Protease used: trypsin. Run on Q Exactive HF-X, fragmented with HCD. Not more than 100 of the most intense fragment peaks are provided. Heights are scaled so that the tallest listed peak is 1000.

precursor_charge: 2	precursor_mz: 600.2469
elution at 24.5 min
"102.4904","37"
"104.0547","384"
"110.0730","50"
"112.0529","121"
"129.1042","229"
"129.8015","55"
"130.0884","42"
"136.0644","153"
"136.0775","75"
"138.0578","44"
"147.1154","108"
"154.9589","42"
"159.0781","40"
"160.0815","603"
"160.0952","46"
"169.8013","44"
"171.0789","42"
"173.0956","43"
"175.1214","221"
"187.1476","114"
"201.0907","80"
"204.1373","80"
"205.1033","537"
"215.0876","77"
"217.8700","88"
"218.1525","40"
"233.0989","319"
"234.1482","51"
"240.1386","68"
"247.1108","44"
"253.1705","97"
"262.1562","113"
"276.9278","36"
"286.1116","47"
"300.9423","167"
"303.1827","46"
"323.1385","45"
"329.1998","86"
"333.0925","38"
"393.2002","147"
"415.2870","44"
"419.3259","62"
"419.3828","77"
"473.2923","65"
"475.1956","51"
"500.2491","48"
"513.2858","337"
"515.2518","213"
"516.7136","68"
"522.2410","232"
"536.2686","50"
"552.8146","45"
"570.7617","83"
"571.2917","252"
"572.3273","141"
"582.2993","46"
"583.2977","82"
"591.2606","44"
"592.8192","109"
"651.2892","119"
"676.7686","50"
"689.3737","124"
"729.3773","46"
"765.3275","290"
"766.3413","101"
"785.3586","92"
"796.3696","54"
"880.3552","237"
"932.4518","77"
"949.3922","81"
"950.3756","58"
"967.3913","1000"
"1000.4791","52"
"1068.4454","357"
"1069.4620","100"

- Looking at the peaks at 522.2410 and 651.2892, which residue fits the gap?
  The spacing of 129.0482 matches glutamate (E), whose residue mass is 129.0426.

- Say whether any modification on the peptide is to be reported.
  No, none.

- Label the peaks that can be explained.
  [(175.1214, "y1 +R"), (262.1562, "y2 +S"), (393.2002, "y3 +M"), (522.2410, "y4 +E"), (651.2892, "y5 +E"), (765.3275, "y6 +N"), (880.3552, "y7 +D"), (967.3913, "y8 +S"), (1068.4454, "y9 +T"), (233.0989, "b2 +MT"), (949.3922, "y8-H2O"), (950.3756, "y8-NH3"), (475.1956, "y8-H2O^2"), (215.0876, "b2-H2O"), (205.1033, "a2"), (104.0547, "immonium M")]

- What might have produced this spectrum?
  MTSDNEEMSR - confident, 99%

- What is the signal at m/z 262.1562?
  The ion y2 accounts for m/z 262.1562: the last 2 residues (SR), charge 1+.

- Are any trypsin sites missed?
  Count: 0.

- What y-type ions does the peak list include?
  y1, y2, y3, y4, y5, y6, y7, y8 and y9.

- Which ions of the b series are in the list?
  b2.